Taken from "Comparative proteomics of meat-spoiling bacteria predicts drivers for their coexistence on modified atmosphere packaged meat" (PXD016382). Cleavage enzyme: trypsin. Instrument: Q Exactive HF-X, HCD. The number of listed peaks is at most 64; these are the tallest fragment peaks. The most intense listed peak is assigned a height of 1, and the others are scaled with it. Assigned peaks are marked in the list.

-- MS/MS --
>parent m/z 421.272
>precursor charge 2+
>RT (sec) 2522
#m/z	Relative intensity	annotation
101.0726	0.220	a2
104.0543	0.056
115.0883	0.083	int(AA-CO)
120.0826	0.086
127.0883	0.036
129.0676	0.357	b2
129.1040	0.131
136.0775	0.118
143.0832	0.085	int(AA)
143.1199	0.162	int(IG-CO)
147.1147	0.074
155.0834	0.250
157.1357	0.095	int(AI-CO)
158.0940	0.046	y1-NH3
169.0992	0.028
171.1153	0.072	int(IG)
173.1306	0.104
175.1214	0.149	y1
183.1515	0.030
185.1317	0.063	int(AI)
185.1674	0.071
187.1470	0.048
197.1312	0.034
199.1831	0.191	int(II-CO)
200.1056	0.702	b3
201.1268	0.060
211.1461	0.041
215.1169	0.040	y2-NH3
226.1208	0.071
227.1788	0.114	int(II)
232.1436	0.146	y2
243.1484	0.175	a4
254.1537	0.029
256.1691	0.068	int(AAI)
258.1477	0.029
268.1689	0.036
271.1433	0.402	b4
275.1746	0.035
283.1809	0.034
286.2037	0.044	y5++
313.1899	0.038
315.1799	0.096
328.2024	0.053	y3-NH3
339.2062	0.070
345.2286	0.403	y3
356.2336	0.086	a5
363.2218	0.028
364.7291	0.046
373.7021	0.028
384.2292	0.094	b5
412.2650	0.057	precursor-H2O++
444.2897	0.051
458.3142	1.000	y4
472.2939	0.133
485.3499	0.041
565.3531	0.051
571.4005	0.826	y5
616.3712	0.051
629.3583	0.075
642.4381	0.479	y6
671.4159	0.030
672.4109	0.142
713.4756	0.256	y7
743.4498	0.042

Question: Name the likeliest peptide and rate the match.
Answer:
* GAAAIIIGR (99%)

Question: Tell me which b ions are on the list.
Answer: b2, b3, b4 and b5.

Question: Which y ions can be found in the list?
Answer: y1, y2, y3, y4, y5, y6 and y7.